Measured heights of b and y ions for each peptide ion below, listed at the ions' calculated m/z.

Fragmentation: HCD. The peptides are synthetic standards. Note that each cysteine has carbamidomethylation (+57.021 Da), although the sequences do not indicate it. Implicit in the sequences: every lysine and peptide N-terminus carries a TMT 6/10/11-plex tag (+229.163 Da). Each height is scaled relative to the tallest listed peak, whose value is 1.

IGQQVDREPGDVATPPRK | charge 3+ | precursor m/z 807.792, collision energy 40
315.218|0.06 [y3++]
343.254|0.46 [b1+]
363.745|0.20 [y4++]
376.276|0.85 [y1+]
400.276|0.19 [b2+]
414.269|0.06 [y5++]
499.321|0.58 [y7++]
513.798|0.28 [b7++]
528.334|0.31 [b3+]
578.320|0.14 [b8++]
629.430|0.09 [y3+]
633.872|0.28 [y10++]
656.393|0.40 [b4+]
712.870|1.00 [b11++]
726.482|0.53 [y4+]
755.461|0.26 [b5+]
762.404|0.13 [b12++]
776.444|0.40 [y12++]
797.923|0.14 [b13++]
827.530|0.07 [y5+]
848.447|0.09 [b14++]
870.488|0.65 [b6+]
883.492|0.06 [y14++]
997.636|0.78 [y7+]
1040.061|0.14 [y17++]
1155.632|0.06 [b8+]
1266.737|0.45 [y10+]
1395.779|0.13 [y11+]
1424.733|0.28 [b11+]

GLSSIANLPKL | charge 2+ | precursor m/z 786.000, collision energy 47
287.192|0.74 [b1+]
400.276|0.49 [b2+]
487.308|0.52 [b3+]
489.360|0.16 [y2+]
499.334|0.03 [y7++]
574.340|1.00 [b4+]
586.413|0.92 [y3+]
687.424|0.51 [b5+]
699.497|0.09 [y4+]
758.461|0.50 [b6+]
813.540|0.04 [y5+]
872.504|0.63 [b7+]
884.577|0.04 [y6+]
985.588|0.08 [b8+]

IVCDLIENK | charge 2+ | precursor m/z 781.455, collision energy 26
343.254|0.93 [b1+]
376.276|0.25 [y1+]
442.323|0.60 [b2+]
490.319|0.55 [y2+]
602.353|0.15 [b3+]
619.361|0.51 [y3+]
717.380|1.00 [b4+]
732.445|0.27 [y4+]
830.464|0.28 [b5+]
845.529|0.85 [y5+]
943.548|0.36 [b6+]
960.556|0.19 [y6+]
1072.591|0.39 [b7+]
1120.587|0.52 [y7+]
1186.634|0.15 [b8+]
1219.655|0.73 [y8+]

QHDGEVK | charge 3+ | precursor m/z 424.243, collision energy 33
248.147|0.46 [b2++]
305.661|1.00 [b3++]
334.172|0.56 [b4++]
358.229|0.31 [b1+]
376.276|0.99 [y1+]
398.693|0.76 [b5++]
448.227|0.08 [b6++]
475.344|0.72 [y2+]
495.288|0.18 [b2+]
604.387|0.12 [y3+]
610.315|0.09 [b3+]
661.408|0.30 [y4+]
667.336|0.05 [b4+]
776.435|0.12 [y5+]
796.379|0.12 [b5+]

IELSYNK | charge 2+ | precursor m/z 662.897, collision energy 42
343.254|0.91 [b1+]
376.276|1.00 [y1+]
472.297|0.78 [b2+]
490.319|0.28 [y2+]
585.381|0.25 [b3+]
653.382|0.16 [y3+]
672.413|0.25 [b4+]
740.414|0.23 [y4+]
835.476|0.06 [b5+]
853.498|0.12 [y5+]
949.519|0.10 [b6+]
982.541|0.18 [y6+]